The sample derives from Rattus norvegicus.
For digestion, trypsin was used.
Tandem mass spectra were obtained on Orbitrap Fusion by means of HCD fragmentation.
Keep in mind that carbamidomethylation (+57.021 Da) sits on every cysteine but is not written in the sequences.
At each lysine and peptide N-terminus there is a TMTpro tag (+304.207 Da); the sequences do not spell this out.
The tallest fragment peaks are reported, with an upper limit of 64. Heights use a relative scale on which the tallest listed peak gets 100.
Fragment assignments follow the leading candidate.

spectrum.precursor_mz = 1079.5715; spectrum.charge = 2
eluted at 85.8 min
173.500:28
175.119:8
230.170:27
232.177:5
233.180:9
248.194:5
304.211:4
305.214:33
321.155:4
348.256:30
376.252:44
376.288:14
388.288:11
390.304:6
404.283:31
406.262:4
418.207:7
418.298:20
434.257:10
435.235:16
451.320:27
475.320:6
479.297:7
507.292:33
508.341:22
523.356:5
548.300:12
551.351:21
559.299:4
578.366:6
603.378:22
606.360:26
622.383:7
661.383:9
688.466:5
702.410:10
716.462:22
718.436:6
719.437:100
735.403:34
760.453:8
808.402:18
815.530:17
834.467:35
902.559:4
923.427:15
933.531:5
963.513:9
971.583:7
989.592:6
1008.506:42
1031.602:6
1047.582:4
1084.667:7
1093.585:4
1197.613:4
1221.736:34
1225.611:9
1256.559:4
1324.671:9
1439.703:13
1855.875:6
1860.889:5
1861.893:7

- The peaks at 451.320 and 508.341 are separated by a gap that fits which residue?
  Here the gap is 57.021, a match for glycine (G) with its residue mass of 57.021.

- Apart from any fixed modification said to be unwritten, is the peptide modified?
  None.

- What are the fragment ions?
  305.214 -> whole tag, 348.256 -> a1, 376.252 -> b1, 451.320 -> y1, 479.297 -> a2, 507.292 -> b2, 508.341 -> y2, 578.366 -> a3, 606.360 -> b3, 622.383 -> y3, 702.410 -> y4-NH3, 719.437 -> y4, 735.403 -> b4, 834.467 -> b5, 933.531 -> y6, 963.513 -> b6, 1197.613 -> a8, 1225.611 -> b8, 1324.671 -> b9, 1439.703 -> b10

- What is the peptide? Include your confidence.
  AMVEVEDFVDPNGK
Reliability: firm, 99%

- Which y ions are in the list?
  y1, y2, y3, y4 and y6.

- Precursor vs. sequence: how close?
  The mass error is +0.5 ppm, as the calculated m/z is 1079.5709.

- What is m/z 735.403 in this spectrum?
  Peak at m/z 735.403, assigned b4: the first 4 residues (AMVE), charge 1+.

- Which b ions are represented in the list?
  b1, b2, b3, b4, b5, b6, b8, b9 and b10.